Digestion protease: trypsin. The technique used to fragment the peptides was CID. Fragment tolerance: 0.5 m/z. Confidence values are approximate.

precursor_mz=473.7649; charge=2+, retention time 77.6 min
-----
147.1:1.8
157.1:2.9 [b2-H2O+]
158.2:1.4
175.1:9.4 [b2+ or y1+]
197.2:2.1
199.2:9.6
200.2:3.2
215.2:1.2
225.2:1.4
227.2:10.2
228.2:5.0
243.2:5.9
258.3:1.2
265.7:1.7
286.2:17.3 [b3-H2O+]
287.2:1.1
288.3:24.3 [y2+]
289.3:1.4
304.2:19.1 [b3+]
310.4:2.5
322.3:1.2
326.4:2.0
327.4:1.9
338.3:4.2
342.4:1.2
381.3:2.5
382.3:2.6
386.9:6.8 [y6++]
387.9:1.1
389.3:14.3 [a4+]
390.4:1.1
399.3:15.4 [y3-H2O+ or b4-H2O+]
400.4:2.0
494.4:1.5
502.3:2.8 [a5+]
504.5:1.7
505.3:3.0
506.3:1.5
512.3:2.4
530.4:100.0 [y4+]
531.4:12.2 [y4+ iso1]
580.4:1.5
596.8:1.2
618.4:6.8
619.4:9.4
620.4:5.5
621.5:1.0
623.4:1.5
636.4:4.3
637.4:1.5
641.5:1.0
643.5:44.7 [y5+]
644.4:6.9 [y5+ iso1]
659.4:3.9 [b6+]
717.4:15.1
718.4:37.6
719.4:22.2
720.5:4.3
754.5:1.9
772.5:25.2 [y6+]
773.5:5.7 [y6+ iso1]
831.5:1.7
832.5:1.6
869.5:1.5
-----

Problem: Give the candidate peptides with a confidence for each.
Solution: SSEIIELR [0.99]

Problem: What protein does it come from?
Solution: DNA gyrase subunit B (gyrB, A0A150WQR5, Bdellovibrio bacteriovorus), residues 690 to 697.